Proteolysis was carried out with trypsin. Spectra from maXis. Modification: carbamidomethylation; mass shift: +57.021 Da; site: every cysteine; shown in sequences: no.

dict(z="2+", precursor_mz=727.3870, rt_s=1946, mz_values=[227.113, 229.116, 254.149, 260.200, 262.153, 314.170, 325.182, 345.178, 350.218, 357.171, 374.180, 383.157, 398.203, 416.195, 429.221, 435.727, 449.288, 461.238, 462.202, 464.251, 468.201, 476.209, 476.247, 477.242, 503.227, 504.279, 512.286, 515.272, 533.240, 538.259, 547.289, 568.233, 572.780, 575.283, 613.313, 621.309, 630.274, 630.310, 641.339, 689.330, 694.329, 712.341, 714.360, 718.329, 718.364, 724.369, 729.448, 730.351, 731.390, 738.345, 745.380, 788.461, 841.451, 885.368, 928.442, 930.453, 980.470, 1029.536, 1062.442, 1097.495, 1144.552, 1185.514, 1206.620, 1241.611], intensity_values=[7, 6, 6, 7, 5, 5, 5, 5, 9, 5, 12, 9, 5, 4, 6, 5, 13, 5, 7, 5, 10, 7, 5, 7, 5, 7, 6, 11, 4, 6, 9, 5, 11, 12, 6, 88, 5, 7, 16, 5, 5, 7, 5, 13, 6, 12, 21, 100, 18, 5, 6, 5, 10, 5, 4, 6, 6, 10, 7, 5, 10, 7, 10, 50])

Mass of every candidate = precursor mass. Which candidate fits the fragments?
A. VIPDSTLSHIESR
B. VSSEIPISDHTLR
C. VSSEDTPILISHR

A

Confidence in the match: very strong, 99%
Fragment assignments:
262.153,y2
504.279,y4
515.272,y9++
572.780,y10++
613.313,b6
621.309,y11++
641.339,y5
841.451,y7
1029.536,y9
1144.552,y10
1241.611,y11